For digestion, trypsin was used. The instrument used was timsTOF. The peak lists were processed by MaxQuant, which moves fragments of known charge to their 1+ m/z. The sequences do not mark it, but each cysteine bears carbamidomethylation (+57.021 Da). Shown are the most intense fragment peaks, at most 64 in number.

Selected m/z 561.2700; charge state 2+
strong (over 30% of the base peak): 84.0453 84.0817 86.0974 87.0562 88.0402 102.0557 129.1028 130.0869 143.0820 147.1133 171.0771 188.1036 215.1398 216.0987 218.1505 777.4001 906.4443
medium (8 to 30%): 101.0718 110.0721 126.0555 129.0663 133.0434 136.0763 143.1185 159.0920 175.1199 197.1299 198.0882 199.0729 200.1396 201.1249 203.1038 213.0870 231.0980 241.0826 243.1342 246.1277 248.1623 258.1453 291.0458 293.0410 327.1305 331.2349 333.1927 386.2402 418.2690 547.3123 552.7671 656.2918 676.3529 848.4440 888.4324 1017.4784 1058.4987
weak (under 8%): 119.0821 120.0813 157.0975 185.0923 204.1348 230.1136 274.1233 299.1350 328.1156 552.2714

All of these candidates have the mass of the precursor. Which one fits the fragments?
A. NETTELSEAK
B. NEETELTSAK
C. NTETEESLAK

C, peptide NTETEESLAK. Matching b and y ions: 5 for A, 2 for B and 9 for C.

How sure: 99%
What each peak is:
mz,ion
147.1133,y(1)
218.1505,y(2)
331.2349,y(3)
418.2690,y(4)
547.3123,y(5)
676.3529,y(6)
777.4001,y(7)
906.4443,y(8)
216.0987,b(2)
129.1028,y(1)-H2O
130.0869,y(1)-NH3
200.1396,y(2)-H2O
201.1249,y(2)-NH3
888.4324,y(8)-H2O
198.0882,b(2)-H2O
199.0729,b(2)-NH3
327.1305,b(3)-H2O
328.1156,b(3)-NH3
87.0562,a(1)
188.1036,a(2)
552.2714,parent-H2O++
203.1038,internal-TE-CO
213.0870,internal-TE-H2O
231.0980,internal-TE
84.0453,E-H2O immonium
84.0817,K-NH3 immonium
86.0974,L/I immonium
102.0557,E immonium